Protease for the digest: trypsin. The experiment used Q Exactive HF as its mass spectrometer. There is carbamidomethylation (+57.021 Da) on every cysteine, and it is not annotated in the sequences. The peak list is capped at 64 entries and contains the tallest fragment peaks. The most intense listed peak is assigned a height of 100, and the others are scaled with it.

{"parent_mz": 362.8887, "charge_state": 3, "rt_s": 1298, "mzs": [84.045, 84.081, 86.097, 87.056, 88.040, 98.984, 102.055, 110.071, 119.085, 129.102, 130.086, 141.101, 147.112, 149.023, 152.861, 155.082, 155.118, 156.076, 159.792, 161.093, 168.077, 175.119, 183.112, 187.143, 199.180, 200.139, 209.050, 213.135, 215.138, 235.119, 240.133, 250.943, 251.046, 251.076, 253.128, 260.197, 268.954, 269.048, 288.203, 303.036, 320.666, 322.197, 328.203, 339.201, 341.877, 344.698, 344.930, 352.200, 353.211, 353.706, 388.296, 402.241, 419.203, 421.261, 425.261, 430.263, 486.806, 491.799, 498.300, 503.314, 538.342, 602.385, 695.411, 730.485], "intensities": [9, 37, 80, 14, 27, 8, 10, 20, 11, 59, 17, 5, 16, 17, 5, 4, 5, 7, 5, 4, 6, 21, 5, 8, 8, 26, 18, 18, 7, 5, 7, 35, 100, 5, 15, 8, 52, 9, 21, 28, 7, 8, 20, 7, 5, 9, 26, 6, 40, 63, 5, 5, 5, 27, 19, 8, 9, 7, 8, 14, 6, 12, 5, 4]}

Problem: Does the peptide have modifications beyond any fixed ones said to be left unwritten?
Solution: No, nothing to report.

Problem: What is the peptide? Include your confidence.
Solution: NLEKVDKLK
Confidence in the match: 99%
Could also be: none

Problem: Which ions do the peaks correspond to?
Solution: Imm-E-H2O at 84.05 | Imm-K-NH3 at 84.08 | Imm-L/I at 86.10 | a1 at 87.06 | Imm-D at 88.04 | Imm-E at 102.06 | y1-H2O at 129.10 | y1-NH3 at 130.09 | y1 at 147.11 | a2 at 200.14 | y2 at 260.20 | y3 at 388.30 | y7-H2O(2+) at 421.26 | y7(2+) at 430.26 | y8(2+) at 486.81 | y4 at 503.31 | y5 at 602.39 | y6 at 730.49

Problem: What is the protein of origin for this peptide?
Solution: Ion channel associated enzyme (BATR1942_20010, A0ABM5M4F4), residues 241 to 249.

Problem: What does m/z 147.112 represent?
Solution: The signal at m/z 147.112 corresponds to y1, namely the last residue (K), charge 1+.